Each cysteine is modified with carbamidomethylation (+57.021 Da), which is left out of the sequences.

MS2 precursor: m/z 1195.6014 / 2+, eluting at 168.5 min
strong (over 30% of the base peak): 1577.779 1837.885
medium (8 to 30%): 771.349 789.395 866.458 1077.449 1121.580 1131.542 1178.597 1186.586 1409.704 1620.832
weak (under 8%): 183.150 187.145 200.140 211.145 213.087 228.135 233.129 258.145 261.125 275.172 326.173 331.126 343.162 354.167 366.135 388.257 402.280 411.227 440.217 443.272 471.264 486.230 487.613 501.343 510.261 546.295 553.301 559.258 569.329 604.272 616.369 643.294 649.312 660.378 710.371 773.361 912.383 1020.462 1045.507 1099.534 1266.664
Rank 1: NIDPLPYPAGSSGPSASYDLIQK
Confidence: very high
PTMs: none | Mass error: +3.4 ppm | Matched intensity: 69% | Backbone bonds with an ion: 13 of 22 | Observed mass: 2389.188 Da
Fragment matches:
| m/z | ion |
|---|---|
| 183.15 | int(PL-CO) |
| 200.14 | a2 |
| 211.15 | int(PL) |
| 213.09 | int(DP) |
| 228.14 | b2 |
| 233.13 | int(PY-CO) |
| 258.15 | y2-NH3 |
| 261.13 | int(PY) |
| 275.17 | y2 |
| 326.17 | int(IDP) |
| 343.16 | b3 |
| 388.26 | y3 |
| 440.22 | b4 |
| 471.26 | int(PLPY) |
| 501.34 | y4 |
| 553.30 | b5 |
| 616.37 | y5 |
| 789.40 | y16^2 |
| 866.46 | y7 |
| 1121.58 | y10 |
| 1178.60 | y11 |
| 1186.59 | p-H2O^2 |
| 1409.70 | y14 |
| 1577.78 | y16 |
| 1837.89 | y18 |

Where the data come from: The study's record names Homo sapiens and Toxoplasma gondii RH. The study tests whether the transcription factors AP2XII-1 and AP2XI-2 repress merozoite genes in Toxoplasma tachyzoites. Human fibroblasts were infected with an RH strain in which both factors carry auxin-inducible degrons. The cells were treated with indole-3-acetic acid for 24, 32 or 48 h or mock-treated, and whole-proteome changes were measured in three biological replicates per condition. Digestion of the proteins employed trypsin. Instrument: Q Exactive HF.